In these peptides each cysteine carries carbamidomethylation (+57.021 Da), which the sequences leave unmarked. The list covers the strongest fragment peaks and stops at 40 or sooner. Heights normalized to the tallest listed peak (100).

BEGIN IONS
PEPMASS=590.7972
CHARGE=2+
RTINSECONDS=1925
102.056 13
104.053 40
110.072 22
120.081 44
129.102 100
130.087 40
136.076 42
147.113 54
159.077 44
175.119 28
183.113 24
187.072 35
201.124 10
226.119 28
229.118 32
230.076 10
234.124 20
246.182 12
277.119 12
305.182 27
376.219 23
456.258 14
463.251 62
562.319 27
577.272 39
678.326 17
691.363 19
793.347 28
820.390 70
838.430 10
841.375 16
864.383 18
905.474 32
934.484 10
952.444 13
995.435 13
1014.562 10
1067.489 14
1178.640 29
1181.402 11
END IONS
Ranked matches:
1. IDNFEVSAGTK | 0.99
Mods: none; Chemical formula: C51H81N13O19; Mass error: +2.3 ppm; Protein: Modulator of DNA gyrase (TPE_2008, S5ZPD5); Location: 331-341; Precursor neutral mass: 1179.580 Da; Order not shown by the fragments: I1-D2, G9-T10
Peak annotations: 102.056 is E immonium, 120.081 is F immonium, 129.102 is y1-H2O, 130.087 is y1-NH3, 147.113 is y1, 201.124 is a2, 229.118 is b2, 305.182 is y3, 376.219 is y4, 463.251 is y5, 562.319 is y6, 691.363 is y7, 838.430 is y8

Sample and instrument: Sample details: organism: Treponema pedis; material: cell pellet. Protease for the digest: trypsin. Measurements were performed with Q Exactive as the instrument.